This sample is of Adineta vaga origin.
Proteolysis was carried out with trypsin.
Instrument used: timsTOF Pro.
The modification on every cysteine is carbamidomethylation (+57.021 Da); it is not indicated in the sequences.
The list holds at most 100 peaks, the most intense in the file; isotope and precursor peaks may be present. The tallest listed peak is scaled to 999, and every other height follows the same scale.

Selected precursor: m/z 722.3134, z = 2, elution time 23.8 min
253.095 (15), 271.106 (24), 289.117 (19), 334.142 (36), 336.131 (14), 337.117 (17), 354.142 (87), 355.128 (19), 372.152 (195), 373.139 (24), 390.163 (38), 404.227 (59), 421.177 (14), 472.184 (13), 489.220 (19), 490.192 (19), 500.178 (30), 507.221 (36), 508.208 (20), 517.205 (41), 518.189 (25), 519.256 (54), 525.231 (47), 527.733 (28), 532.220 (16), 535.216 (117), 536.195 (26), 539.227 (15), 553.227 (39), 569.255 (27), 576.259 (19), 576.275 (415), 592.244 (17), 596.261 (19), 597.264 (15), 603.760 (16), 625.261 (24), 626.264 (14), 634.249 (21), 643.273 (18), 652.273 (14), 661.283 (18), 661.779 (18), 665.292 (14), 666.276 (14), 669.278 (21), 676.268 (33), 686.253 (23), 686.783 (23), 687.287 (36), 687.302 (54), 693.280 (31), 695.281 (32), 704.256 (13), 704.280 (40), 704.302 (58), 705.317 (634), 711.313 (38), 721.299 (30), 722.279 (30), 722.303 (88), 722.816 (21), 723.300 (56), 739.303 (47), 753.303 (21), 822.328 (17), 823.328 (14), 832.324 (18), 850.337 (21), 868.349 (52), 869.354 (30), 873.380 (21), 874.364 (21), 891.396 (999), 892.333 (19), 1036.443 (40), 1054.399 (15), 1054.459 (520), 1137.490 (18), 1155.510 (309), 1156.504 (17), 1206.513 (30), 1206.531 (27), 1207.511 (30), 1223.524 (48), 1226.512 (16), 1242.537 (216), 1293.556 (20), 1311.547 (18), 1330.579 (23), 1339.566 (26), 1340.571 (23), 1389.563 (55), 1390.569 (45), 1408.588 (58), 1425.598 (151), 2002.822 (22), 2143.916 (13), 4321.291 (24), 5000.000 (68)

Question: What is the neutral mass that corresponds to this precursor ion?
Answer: From (m/z − 1.00728) × 2 we get 1442.612 Da.

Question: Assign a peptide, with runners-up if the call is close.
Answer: NSSTYWEGDQTR (0.99)

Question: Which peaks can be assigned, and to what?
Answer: [(271.11, "b3-H2O+"), (289.12, "b3+"), (372.15, "b4-H2O+"), (373.14, "b4-NH3+"), (390.16, "b4+"), (404.23, "y3+"), (519.26, "y4+"), (525.23, "a5+"), (527.73, "y8++"), (535.22, "b5-H2O+"), (536.20, "b5-NH3+"), (553.23, "b5+"), (569.26, "y9-H2O++"), (576.28, "y5+"), (665.29, "y11++"), (687.30, "y6-H2O+"), (705.32, "y6+"), (711.31, "a6+"), (739.30, "b6+"), (850.34, "b7-H2O+"), (868.35, "b7+"), (869.35, "b7+ iso1"), (873.38, "y7-H2O+"), (874.36, "y7-NH3+"), (891.40, "y7+"), (1036.44, "y8-H2O+"), (1054.46, "y8+"), (1137.49, "y9-H2O+"), (1155.51, "y9+"), (1156.50, "y9+ iso1"), (1242.54, "y10+"), (1311.55, "y11-H2O+")]

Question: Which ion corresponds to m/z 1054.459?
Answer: The peak at m/z 1054.459 is y8+: the last 8 residues (YWEGDQTR), charge 1+.

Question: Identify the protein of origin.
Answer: threonine--tRNA ligase (XAT740_LOCUS24591, A0A814XQF4, Adineta ricciae), residues 890 to 901; number of other genes with the same peptide: 6.